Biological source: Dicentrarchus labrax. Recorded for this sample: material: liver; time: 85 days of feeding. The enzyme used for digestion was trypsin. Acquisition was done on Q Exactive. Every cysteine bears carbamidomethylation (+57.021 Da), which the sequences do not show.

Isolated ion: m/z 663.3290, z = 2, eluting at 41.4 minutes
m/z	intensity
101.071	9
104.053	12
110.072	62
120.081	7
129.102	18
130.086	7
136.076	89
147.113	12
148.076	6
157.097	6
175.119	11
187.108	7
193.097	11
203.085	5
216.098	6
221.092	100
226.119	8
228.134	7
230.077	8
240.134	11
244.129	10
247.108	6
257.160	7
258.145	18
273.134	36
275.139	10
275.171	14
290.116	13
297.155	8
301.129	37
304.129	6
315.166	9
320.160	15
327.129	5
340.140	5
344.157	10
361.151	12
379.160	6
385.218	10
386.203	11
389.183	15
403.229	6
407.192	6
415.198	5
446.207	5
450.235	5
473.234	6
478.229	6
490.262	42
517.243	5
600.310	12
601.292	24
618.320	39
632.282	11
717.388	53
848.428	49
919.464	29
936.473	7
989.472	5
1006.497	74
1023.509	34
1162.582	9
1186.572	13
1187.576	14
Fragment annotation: b2 (221.09), immonium Y (136.08), y9 (1006.50), y6 (717.39), y7 (848.43), y4 (490.26), y5 (618.32), y8 (919.46), y5-NH3 (601.29), y1-H2O (129.10), y2-NH3 (258.15), b3 (320.16), b4-H2O (389.18), y2 (275.17), internal SAM (290.12), y1 (147.11), immonium M (104.05), y5-H2O (600.31), a2 (193.10), y3-NH3 (386.20), y3-H2O (385.22), internal QSQ (344.16), internal GVS (244.13), immonium Q (101.07), internal VQS (315.17), y11 (1162.58), internal VQS-H2O (297.16), internal GVS-H2O (226.12), y2-H2O (257.16), y1-NH3 (130.09), internal VS (187.11), internal VQ (228.13), b5 (478.23), y3 (403.23), b4 (407.19), internal QS (216.10), y4-NH3 (473.23), internal GV (157.10), y9-NH3 (989.47), internal MVQS (446.21), internal AM (203.09), a5 (450.24)
Proposed peptides:
- YGVSAMVQSQQK 0.99
Formula: C56H92N16O19S | Theoretical neutral mass: 1324.6445 Da | Share of listed intensity explained: 72% | Bond coverage: 11 of 11 | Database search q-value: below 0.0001 | Taxon: Dicentrarchus labrax | Observed mass: 1324.643 Da